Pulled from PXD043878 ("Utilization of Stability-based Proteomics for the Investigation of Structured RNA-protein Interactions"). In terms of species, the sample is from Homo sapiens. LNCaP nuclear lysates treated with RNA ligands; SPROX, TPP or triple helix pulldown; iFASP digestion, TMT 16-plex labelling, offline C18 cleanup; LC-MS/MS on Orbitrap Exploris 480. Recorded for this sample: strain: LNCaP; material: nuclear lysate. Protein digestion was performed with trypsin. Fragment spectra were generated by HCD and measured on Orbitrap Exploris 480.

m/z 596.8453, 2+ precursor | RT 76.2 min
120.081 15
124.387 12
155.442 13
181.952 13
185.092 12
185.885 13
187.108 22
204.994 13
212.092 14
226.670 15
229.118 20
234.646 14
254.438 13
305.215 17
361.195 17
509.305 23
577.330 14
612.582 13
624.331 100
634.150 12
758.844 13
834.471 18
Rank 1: (+304.21)-GFDPLLNL (confidence 0.30); other (confidence 0.70)
Precursor neutral mass: 1191.676 Da
Ion assignments: 509.31 [b2]; 624.33 [b3]; 834.47 [b5]; 229.12 [y2-NH3]; 120.08 [imm. F]; 305.22 [whole tag]